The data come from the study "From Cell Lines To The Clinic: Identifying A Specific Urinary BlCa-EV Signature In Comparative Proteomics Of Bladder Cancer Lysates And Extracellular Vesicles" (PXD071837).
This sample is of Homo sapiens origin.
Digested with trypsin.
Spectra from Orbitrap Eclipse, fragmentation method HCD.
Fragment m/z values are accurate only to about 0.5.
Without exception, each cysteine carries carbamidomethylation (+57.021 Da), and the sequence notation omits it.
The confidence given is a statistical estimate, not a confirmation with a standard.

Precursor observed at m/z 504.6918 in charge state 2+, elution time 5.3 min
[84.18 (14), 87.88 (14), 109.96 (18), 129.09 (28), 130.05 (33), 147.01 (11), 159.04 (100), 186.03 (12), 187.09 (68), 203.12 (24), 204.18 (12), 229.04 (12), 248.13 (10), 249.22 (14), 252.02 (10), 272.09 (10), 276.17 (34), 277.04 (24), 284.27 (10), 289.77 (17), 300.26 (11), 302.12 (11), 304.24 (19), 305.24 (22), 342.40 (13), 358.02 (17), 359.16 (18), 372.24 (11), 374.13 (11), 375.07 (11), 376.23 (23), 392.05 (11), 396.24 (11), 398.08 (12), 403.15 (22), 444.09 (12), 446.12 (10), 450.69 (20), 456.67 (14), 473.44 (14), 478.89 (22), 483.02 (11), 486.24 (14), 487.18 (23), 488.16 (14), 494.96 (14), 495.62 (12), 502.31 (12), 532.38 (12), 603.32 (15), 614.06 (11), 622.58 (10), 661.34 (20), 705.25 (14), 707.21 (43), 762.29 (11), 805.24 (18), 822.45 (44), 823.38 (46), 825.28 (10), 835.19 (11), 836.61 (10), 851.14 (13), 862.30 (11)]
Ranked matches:
- DADSDENDK - 0.95
Elemental formula: C37H57N11O22
Precursor error: +1.1 ppm
Share of listed intensity explained: 35%
Bonds covered: 4 of 8
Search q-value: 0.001
Source protein: Pumilio homolog 1 (PUM1, Q14671)
Residues: 244-252
Protein's organism: Homo sapiens
Observed mass: 1007.369 Da
Marked peaks:
| m/z | ion |
|---|---|
| 147.01 | y1 |
| 376.23 | y3 |
| 707.21 | y6 |
| 822.45 | y7 |
| 187.09 | b2 |
| 302.12 | b3 |
| 862.30 | b8 |
| 129.09 | y1-H2O |
| 130.05 | y1-NH3 |
| 359.16 | y3-NH3 |
| 486.24 | b5-H2O |
| 159.04 | a2 |
| 495.62 | p-H2O(2+) |